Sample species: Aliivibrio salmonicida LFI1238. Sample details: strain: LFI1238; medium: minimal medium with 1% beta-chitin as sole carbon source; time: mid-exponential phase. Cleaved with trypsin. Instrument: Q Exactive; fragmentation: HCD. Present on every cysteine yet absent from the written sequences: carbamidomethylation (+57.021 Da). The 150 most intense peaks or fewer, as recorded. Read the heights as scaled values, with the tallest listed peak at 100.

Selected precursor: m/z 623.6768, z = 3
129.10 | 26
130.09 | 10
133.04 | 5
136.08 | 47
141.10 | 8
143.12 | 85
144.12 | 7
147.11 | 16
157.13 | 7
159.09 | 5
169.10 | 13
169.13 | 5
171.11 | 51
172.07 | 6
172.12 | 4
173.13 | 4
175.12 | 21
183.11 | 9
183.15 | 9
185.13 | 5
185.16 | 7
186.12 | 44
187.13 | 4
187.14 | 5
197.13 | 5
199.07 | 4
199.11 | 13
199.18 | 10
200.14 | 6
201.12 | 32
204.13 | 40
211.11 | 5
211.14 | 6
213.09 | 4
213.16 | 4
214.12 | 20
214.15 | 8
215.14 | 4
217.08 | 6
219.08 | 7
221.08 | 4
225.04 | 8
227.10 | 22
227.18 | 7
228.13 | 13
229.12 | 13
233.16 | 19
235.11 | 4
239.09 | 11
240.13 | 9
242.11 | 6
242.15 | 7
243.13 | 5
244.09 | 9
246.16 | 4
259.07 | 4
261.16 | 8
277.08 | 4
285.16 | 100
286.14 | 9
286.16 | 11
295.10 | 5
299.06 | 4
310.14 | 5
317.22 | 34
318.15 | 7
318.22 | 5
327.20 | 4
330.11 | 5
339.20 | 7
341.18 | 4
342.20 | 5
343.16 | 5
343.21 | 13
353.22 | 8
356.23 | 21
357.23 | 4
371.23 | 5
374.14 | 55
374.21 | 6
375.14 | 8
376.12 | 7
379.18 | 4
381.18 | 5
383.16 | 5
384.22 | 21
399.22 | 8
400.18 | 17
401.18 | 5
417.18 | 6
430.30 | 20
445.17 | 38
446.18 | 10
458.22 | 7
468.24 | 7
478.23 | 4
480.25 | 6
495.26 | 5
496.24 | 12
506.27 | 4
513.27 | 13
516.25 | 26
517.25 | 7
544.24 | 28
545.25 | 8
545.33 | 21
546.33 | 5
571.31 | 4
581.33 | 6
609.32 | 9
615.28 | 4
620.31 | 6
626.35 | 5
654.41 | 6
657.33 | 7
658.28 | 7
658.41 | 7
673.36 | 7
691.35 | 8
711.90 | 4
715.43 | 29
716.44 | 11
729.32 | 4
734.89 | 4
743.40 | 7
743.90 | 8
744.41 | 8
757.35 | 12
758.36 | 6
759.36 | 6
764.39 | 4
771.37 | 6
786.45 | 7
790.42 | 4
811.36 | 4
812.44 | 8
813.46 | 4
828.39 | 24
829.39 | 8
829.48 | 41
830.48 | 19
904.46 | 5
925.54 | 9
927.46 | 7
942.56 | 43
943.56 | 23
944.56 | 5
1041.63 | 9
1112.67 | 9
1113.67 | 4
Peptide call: AVNVPEM[+15.9949]AVLNGLDILGK
Match confidence: confident, 98%
Runners-up: none found
Error: +0.4 ppm | Intensity explained: 69% | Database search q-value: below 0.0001 | Species: Aliivibrio salmonicida | Measured neutral mass: 1868.009 Da
What each peak is: 285.16 [b3+]; 143.12 [a2+]; 374.14 [int. PEM[+15.9949]]; 171.11 [b2+]; 186.12 [y2-H2O+]; 942.56 [y9+]; 829.48 [y8+]; 204.13 [y2+]; 445.17 [int. PEM[+15.9949]A]; 317.22 [y3+]; 201.12 [int. LD-CO]; 715.43 [y7+]; 544.24 [int. PEM[+15.9949]AV]; 129.10 [y1-H2O+]; 828.39 [b8+]; 943.56 [y9+ isotope]; 227.10 [int. PE]; 356.23 [a4+]; 384.22 [b4+]; 545.33 [y5+]; 430.30 [y4+]; 214.12 [int. VN]; 830.48 [y8+ isotope]; 400.18 [int. NGLD]; 147.11 [y1+]; 229.12 [int. LD]; 199.11 [int. PE-CO]; 228.13 [int. LN]; 757.35 [b7+]; 286.16 [b3+ isotope]; 716.44 [y7+ isotope]; 199.18 [int. IL-CO]; 446.18 [int. PEM[+15.9949]A isotope]; 130.09 [y1-NH3+]; 286.14 [int. GLD]; 925.54 [y9-NH3+]; 1112.67 [y11+]; 1041.63 [y10+]; 829.39 [b8+ isotope]; 744.41 [y14++ 2nd isotope]; 812.44 [y8-NH3+]; 545.25 [int. PEM[+15.9949]AV isotope]; 399.22 [int. GLDI]; 375.14 [int. PEM[+15.9949] isotope]; 743.90 [y14++ isotope]; 219.08 [int. M[+15.9949]A]; 185.16 [int. VL-CO]; 227.18 [int. IL]; 318.15 [int. M[+15.9949]AV]; 927.46 [b9+]; 657.33 [int. PEM[+15.9949]AVL]; 144.12 [a2+ isotope]; 658.41 [y6+]; 743.40 [y14++]; 200.14 [int. LN-CO]; 172.07 [int. NG]; 758.36 [b7+ isotope]; 197.13 [int. VP]; 169.13 [int. VP-CO]; 944.56 [y9+ 2nd isotope]; 546.33 [y5+ isotope]; 401.18 [int. NGLD isotope]; 318.22 [y3+ isotope]; 342.20 [int. LDI]; 213.16 [int. VL]; 1113.67 [y11+ isotope]; 172.12 [b2+ isotope]; 811.36 [b8-NH3+]; 277.08 [int. EM[+15.9949]]; 327.20 [int. VLN]; 357.23 [a4+ isotope]; 187.13 [y2-H2O+ isotope]; 734.89 [y14-NH3++]; 259.07 [int. EM[+15.9949]-H2O]; 764.39 [b8-CH4SO+]